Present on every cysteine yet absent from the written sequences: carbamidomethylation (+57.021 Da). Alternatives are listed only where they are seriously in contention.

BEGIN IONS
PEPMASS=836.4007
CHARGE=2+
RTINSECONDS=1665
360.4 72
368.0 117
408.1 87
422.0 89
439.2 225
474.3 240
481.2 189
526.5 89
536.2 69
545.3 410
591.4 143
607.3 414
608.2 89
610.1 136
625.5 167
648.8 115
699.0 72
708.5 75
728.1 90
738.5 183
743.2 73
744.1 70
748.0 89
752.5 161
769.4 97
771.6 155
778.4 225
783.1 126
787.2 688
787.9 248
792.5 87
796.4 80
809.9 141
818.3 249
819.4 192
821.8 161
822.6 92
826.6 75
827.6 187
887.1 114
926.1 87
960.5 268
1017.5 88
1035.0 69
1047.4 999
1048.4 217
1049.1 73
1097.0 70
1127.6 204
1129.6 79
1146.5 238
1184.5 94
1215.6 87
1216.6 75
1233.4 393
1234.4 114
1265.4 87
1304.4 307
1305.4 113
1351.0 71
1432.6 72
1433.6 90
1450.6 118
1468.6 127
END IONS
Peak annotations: 360.4 = y4, 474.3 = y6 +GG, 545.3 = y7 +A, 960.5 = y11, 1047.4 = y12 +S, 1146.5 = y13 +V, 1233.4 = y14 +S, 1304.4 = y15 +A, 1432.6 = y16 +Q, 752.5 = y17++ +A, 787.9 = y18++ +A, 368.0 = b4, 439.2 = b5 +A, 625.5 = b7 +SV, 826.6 = b9 +SN, 1127.6 = b12 +GED, 1468.6 = b17, 1129.6 = y13-NH3, 1215.6 = y14-H2O, 743.2 = y17-H2O++, 422.0 = b5-NH3, 607.3 = b7-H2O, 1450.6 = b17-H2O, 827.6 = precursor-H2O++, 1048.4 = y12 M+1, 1234.4 = y14 M+1, 1305.4 = y15 M+1
Shortlist:
1) PAAQASVSNGEDAGGGVGK: confident
Molecular formula: C67H110N22O28; Calculated monoisotopic mass: 1670.7860 Da; Error: +0.5 ppm; Bond coverage: 13 of 18; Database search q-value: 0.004; Precursor neutral mass: 1670.787 Da; Termini: one end was not made by the enzyme; Order not shown by the fragments: G10-D12, G16-V17, G18-K19

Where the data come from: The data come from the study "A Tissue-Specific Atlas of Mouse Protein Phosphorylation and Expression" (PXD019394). Organism(s): Mus musculus. Experimental condition: run type: fraction series; material: testis; extract: phosphopeptides, SCX-IMAC enrichment; fraction: 6. Protein cleavage by trypsin. MS2 spectra: CID, acquired on LTQ Orbitrap. Fragment m/z values are accurate only to about 0.5.